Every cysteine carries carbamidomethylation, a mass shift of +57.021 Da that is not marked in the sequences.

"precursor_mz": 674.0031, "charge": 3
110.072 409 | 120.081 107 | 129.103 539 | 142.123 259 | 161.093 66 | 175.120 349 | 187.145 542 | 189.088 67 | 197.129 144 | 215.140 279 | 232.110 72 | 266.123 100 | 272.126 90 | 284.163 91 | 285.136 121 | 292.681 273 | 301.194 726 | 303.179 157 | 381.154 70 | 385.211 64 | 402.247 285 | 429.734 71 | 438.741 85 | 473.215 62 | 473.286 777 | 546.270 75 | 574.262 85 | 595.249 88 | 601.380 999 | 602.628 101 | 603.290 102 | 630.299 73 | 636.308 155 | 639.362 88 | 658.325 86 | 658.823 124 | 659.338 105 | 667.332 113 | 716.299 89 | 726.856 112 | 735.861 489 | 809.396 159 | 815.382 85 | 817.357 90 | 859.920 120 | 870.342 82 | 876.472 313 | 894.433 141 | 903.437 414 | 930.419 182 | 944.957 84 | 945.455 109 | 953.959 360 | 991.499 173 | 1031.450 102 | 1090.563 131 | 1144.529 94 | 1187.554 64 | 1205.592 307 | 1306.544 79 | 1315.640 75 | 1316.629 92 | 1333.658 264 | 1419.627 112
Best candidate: ITSTFHQDVDGW(diox)KAVQR
Confidence: 0.90
Modified residues: dioxidation on W12; Formula: C88H134N26O29; Monoisotopic mass: 2018.9810 Da; Mass error: +3.2 ppm; Matched intensity: 80%; Backbone bonds with an ion: 15 of 16; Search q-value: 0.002; Source protein: Laminin subunit gamma-2 (LAMC2, Q13753); Protein's organism: Homo sapiens; Neutral mass: 2018.987 Da; Order not shown by the fragments: G11-W12
Fragment annotation: 110.072 immonium H, 120.081 immonium F, 161.093 int TS-CO, 175.120 y1, 187.145 a2, 189.088 int TS, 197.129 b2-H2O, 215.140 b2, 272.126 int VDG, 284.163 b3-H2O, 285.136 int FH, 292.681 y5-NH3(2+), 301.194 y5(2+), 303.179 y2, 381.154 int HQD, 385.211 b4-H2O, 402.247 y3, 438.741 y7(2+), 473.215 int STFH, 473.286 y4, 601.380 y5, 602.628 y15(3+), 636.308 y16(3+), 658.325 y11-H2O(2+), 658.823 y11-NH3(2+), 667.332 y11(2+), 726.856 y12-H2O(2+), 735.861 y12(2+), 809.396 y13(2+), 859.920 y14(2+), 876.472 y7, 894.433 y15-H2O(2+), 903.437 y15(2+), 944.957 y16-H2O(2+), 945.455 y16-NH3(2+), 953.959 y16(2+), 991.499 y8, 1090.563 y9, 1144.529 b10, 1205.592 y10, 1315.640 y11-H2O, 1316.629 y11-NH3, 1333.658 y11, 1419.627 b12

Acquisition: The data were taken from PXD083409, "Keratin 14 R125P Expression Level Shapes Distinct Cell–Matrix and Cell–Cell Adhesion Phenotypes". In terms of species, the sample is from Homo sapiens. Recorded for this sample: material: integrin adhesion complexes from keratinocytes; time: 72 h culture; extract: DTBP-crosslinked integrin adhesion complex isolation, in-gel trypsin digestion. Peptides were generated by digestion with trypsin. Instrument of acquisition: Q Exactive HF.